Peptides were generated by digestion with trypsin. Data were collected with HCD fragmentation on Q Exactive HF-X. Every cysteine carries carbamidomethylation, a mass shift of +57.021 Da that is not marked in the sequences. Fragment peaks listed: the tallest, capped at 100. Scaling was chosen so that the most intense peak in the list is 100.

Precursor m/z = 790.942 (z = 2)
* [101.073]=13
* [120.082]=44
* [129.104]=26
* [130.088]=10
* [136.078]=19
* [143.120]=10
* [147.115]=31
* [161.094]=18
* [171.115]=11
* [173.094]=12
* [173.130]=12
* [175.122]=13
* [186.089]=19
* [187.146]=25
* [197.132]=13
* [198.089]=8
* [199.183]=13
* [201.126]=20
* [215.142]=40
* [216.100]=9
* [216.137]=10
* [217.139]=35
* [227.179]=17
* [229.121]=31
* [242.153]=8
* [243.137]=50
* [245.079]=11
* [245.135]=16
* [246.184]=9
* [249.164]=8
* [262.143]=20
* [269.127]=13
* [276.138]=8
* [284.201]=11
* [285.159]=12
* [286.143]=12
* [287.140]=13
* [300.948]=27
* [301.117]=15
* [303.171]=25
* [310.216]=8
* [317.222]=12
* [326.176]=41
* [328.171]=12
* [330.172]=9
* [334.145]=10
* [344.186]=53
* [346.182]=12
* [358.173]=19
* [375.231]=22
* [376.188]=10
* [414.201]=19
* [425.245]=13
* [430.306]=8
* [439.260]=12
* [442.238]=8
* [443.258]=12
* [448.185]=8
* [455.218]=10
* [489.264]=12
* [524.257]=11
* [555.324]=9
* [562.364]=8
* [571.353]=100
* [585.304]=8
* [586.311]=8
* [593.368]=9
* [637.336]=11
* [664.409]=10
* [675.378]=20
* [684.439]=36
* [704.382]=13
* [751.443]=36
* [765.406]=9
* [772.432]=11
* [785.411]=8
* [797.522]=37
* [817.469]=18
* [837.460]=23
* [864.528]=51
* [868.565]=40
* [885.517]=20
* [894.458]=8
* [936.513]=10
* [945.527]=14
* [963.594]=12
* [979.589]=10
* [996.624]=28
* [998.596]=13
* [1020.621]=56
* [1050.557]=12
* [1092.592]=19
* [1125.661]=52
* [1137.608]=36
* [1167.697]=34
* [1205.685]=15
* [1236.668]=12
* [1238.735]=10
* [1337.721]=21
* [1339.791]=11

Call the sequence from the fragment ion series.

The 2+ precursor at m/z 790.942 corresponds to a neutral mass of 1579.869 Da.

y ladder as read from the C-terminus, with water plus a proton (19.018) as the base:
y1 147.115: +128.097 = K
y2 246.184: +99.069 = V
y3 317.222: +71.038 = A
y4 430.306: +113.084 = L/I
y5 593.368: +163.062 = Y
y6 664.409: +71.041 = A
y7 751.443: +87.034 = S
y8 864.528: +113.085 = L/I
y9 963.594: +99.066 = V
y10 1020.621: +57.027 = G
y11 1167.697: +147.076 = F
From the end of the y ladder to the whole peptide (MH+): 413.18 = residues not identified by this step

b series, N-terminal residue first, counted from a proton (1.007):
b2 229.121: +228.114 = a gap consistent with D + L/I, or E + V
b3 286.143: +57.022 = G
b4 414.201: +128.058 = Q

These singly charged ions give only part of the sequence: [228.114 Da]GQFGVLSAYLAVK. Leu and Ile weigh the same, so both are written L.

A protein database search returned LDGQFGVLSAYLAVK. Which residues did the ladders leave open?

- LD: calculated 228.111, observed 228.114
The whole peptide comes to 1579.861 Da, against 1579.869 measured.

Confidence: 90%
Interpreted peaks:
ion	m/z
imm Q	101.073
imm F	120.082
y1-H2O	129.104
y1-NH3	130.088
imm Y	136.078
y1	147.115
a2	201.126
b2	229.121
y2	246.184
internal-LAV	284.201
b3	286.143
internal-DGQ	301.117
y3	317.222
b4	414.201
y4	430.306
internal-DGQF	448.185
y5	593.368
y6	664.409
y7	751.443
y8	864.528
y9	963.594
y10	1020.621
y11	1167.697
Apparently also in the isolation window: LETIEQAILPVIDK (2+, m/z 791.47): b2 243.137, y2 262.143, b3 344.186, y3 375.231, y5 571.353, b5 586.311, y6 684.439, b7 785.411, y7 797.522, y8 868.565, y9 996.624, y10 1125.661, y12 1339.791